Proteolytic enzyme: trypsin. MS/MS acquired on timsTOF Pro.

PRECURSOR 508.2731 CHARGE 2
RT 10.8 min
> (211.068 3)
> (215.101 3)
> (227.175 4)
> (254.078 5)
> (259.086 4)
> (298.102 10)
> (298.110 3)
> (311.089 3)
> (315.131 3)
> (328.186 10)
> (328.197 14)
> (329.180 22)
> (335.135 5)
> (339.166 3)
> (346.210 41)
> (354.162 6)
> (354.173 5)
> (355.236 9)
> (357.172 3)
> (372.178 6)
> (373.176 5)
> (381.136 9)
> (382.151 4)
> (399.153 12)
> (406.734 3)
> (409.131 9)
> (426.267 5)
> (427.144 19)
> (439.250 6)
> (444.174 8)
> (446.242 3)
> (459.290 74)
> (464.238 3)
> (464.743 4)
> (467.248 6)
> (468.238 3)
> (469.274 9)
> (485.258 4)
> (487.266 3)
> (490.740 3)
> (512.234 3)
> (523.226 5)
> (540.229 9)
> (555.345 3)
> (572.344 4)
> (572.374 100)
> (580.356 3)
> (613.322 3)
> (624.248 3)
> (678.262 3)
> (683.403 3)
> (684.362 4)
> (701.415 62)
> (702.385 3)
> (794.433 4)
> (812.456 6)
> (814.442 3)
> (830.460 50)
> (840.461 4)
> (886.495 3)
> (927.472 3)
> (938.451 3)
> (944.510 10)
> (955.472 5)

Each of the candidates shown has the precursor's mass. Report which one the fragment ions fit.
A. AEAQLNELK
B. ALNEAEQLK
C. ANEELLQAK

C, sequence ANEELLQAK.

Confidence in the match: 99%
Peak identities: {"346.210": "y3", "459.290": "y4", "572.374": "y5", "701.415": "y6", "830.460": "y7", "944.510": "y8", "315.131": "b3", "444.174": "b4", "328.197": "y3-H2O", "329.180": "y3-NH3", "555.345": "y5-NH3", "683.403": "y6-H2O", "812.456": "y7-H2O", "406.734": "y7-H2O^2", "927.472": "y8-NH3", "464.238": "y8-NH3^2", "298.102": "b3-NH3", "427.144": "b4-NH3", "540.229": "b5-NH3", "227.175": "int. LL", "355.236": "int. LLQ", "372.178": "int. EEL", "485.258": "int. EELL"}